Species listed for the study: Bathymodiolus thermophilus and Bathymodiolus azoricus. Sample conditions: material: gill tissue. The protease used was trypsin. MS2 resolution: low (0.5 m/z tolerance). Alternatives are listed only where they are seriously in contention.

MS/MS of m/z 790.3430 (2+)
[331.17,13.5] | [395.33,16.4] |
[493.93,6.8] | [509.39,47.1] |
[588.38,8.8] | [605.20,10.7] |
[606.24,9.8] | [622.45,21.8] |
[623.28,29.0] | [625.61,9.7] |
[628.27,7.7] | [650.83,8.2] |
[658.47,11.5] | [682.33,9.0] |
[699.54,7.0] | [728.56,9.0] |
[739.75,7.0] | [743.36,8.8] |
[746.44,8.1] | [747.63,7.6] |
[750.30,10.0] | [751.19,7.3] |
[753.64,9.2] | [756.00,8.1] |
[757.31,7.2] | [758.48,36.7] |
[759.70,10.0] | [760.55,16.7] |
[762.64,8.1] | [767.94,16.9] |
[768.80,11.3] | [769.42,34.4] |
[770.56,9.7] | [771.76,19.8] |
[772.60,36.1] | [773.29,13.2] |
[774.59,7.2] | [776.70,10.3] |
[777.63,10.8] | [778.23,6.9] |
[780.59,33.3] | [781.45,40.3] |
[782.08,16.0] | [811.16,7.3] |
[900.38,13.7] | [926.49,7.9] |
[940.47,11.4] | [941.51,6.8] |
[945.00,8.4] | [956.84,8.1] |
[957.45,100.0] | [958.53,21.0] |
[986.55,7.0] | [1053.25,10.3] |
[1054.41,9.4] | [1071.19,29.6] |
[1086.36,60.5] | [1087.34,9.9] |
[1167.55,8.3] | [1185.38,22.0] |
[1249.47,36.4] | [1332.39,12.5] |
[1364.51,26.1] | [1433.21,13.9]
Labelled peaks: 395.33 is y(3), 509.39 is y(4), 622.45 is y(5), 769.42 is y(6), 900.38 is y(7), 957.45 is y(8), 1086.36 is y(9), 1249.47 is y(10), 625.61 is y(10)^2, 1364.51 is y(11), 739.75 is y(12)^2, 331.17 is b(3), 493.93 is b(4), 623.28 is b(5), 811.16 is b(7), 1071.19 is b(9), 1185.38 is b(10), 1332.39 is b(11), 605.20 is b(5)-H2O, 1053.25 is b(9)-H2O, 1167.55 is b(10)-H2O, 940.47 is y(8)-NH3 or b(8)-H2O, 781.45 is p-H2O^2, 770.56 is y(6) M+1, 958.53 is y(8) M+1, 1087.34 is y(9) M+1
Putative peptide: TNDYEGMM[Oxidation]INFTK
Confidence: 0.90
Alternative assignments: TNDYEGM[Oxidation]MINFTK (prob. 0.10)
Too few site-determining ions to place the modification firmly.
Modifications: oxidation on M8
Share of listed intensity explained: 58%
Backbone bonds with an ion: 11 of 12
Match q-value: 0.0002
Order not shown by the fragments: T12-K13